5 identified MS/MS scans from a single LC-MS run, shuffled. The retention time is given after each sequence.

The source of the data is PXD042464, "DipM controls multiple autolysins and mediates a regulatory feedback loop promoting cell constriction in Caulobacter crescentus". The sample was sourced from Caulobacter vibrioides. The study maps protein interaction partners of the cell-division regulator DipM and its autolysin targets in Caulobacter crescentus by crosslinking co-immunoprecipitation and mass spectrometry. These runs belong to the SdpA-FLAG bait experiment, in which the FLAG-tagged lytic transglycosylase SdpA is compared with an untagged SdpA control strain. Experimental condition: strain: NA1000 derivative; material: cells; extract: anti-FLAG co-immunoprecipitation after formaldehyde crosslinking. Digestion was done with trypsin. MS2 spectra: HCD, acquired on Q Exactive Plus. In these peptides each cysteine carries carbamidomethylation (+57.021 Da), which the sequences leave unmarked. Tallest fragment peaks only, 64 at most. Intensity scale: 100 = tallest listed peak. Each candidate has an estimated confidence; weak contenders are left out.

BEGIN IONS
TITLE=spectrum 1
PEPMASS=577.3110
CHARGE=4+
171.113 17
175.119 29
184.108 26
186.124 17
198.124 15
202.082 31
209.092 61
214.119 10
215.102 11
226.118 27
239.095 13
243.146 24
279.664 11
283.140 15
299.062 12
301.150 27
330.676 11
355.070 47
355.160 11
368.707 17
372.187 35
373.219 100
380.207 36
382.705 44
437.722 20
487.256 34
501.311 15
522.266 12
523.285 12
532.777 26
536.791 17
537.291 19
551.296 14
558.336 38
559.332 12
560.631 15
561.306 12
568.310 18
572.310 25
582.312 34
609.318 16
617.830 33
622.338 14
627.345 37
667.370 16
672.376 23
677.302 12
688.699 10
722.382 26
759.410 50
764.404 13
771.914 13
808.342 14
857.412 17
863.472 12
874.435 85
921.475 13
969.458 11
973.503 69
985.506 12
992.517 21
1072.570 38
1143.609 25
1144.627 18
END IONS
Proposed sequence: NKEAALHVSNVAVVDSNGKPTR
Conf.: 99%
Could also be: none
Annotated peaks: internal VA (171.11), y1 (175.12), internal GK (186.12), internal SN (202.08), internal NV (214.12), internal VD (215.10), b2-NH3 (226.12), b2 (243.15), internal VSN-H2O (283.14), internal VSN (301.15), b3-NH3 (355.16), b3 (372.19), y3 (373.22), y7 2+ (380.21), b7 2+ (382.71), y8 2+ (437.72), y9 2+ (487.26), y4 (501.31), b10 2+ (532.78), y10 2+ (536.79), y10 2+ M+1 (537.29), y5 (558.34), y16 3+ (560.63), y11 2+ (572.31), b11 2+ (582.31), b12-NH3 2+ (609.32), b12 2+ (617.83), b6 (627.35), b13 2+ (667.37), y6 (672.38), y20 3+ (688.70), y14 2+ (722.38), y7 (759.41), b7 (764.40), y15 2+ (771.91), y8-NH3 (857.41), b8 (863.47), y8 (874.44), y9 (973.50), y10 (1072.57), y11 (1143.61)
RT (min): 19.4

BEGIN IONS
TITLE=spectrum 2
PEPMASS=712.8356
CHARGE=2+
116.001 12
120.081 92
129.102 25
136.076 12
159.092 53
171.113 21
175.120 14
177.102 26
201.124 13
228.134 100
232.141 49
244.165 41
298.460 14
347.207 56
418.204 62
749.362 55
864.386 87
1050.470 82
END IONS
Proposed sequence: LGGFWDSMLGEGR
Conf.: 99%
Could also be: none
Annotated peaks: imm. F (120.08), imm. W (159.09), b2 (171.11), y1 (175.12), b3 (228.13), y2 (232.14), y4 (418.20), y7 (749.36), y8 (864.39), y9 (1050.47)
RT (min): 59.7

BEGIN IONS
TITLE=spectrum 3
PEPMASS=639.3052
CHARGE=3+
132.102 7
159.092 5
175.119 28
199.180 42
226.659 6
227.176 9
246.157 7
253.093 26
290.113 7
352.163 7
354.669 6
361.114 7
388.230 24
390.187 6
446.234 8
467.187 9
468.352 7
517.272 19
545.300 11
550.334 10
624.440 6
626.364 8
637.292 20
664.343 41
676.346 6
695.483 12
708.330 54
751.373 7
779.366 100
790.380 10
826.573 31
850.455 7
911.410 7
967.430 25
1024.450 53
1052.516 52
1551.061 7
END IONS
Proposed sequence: DHVDLGAALGGMDFEAAAR
Conf.: 99%
Could also be: none
Annotated peaks: y1 (175.12), y2 (246.16), b2 (253.09), b3 (352.16), b7 2+ (354.67), y4 (388.23), b8 2+ (390.19), b4 (467.19), y5 (517.27), b6 (637.29), y6 (664.34), b7 (708.33), a8 (751.37), b8 (779.37), y9 (967.43), y10 (1024.45)
RT (min): 53.4

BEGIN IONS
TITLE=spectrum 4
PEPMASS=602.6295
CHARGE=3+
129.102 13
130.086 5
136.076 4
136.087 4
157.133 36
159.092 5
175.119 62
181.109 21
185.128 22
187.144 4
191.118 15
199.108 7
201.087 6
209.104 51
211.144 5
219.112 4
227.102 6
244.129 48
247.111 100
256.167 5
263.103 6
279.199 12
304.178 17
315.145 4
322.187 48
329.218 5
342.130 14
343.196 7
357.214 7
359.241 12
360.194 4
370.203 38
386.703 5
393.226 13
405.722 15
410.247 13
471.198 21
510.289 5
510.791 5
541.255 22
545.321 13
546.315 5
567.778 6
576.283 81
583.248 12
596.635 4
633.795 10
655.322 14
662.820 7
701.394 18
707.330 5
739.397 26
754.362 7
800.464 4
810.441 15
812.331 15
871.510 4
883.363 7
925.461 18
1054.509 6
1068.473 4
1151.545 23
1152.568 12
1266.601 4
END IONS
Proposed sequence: ALHAFDPEDAHGWAIR
Conf.: 99%
Could also be: none
Annotated peaks: a2 (157.13), imm. W (159.09), y1 (175.12), internal HA-CO (181.11), b2 (185.13), internal AF-CO (191.12), internal PE-CO (199.11), internal HA (209.10), internal AF (219.11), internal PE (227.10), internal FD (263.10), b3-H2O (304.18), internal GWA (315.15), b3 (322.19), internal DPE (342.13), y3 (359.24), y6 2+ (370.20), b4 (393.23), y7 2+ (405.72), internal HAFD (471.20), y14 3+ (541.26), y4 (545.32), y10-NH3 2+ (567.78), y10 2+ (576.28), precursor-H2O 3+ (596.64), y11 2+ (633.80), b6 (655.32), y12 2+ (707.33), y6 (739.40), y7 (810.44), y8 (925.46), y9 (1054.51), y10 (1151.55), y11 (1266.60)
RT (min): 38.5

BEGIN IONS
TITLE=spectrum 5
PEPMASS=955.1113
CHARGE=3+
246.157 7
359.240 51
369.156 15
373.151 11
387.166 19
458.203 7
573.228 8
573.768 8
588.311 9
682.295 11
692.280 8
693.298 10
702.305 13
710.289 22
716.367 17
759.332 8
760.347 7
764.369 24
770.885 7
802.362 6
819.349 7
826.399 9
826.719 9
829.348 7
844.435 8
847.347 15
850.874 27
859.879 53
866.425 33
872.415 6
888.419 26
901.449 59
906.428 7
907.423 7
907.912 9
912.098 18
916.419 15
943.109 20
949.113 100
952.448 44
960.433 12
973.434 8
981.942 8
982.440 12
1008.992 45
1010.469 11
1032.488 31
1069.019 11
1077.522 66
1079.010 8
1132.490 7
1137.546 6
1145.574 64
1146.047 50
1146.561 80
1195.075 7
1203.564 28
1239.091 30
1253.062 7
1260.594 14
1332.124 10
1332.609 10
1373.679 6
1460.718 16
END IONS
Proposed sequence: EAWADHHLGDRDSLDLMGQQNDLAR
Conf.: 99%
Could also be: none
Annotated peaks: y2 (246.16), y3 (359.24), b3-H2O (369.16), internal WAD (373.15), b3 (387.17), b4 (458.20), b5 (573.23), y5 (588.31), a6 (682.30), b6-H2O (692.28), b12-H2O 2+ (693.30), b12 2+ (702.31), b6 (710.29), y6 (716.37), b14 2+ (802.36), a7 (819.35), y7 (844.44), b7 (847.35), b15-H2O 2+ (850.87), b15 2+ (859.88), y15 2+ (866.43), y23 3+ (888.42), y8 (901.45), b16-H2O 2+ (907.42), b16-NH3 2+ (907.91), y24 3+ (912.10), b16 2+ (916.42), precursor-H2O 3+ (949.11), y17 2+ (952.45), b8 (960.43), b17-NH3 2+ (973.43), b17 2+ (981.94), b17 2+ M+1 (982.44), y18 2+ (1008.99), y9 (1032.49), y19-NH3 2+ (1069.02), y19 2+ (1077.52), b10 (1132.49), y20-NH3 2+ (1137.55), y10 (1145.57), y20 2+ (1146.05), y21 2+ (1203.56), y22 2+ (1239.09), y11 (1260.59), y23 2+ (1332.12), y12 (1373.68), y13 (1460.72)
RT (min): 37.8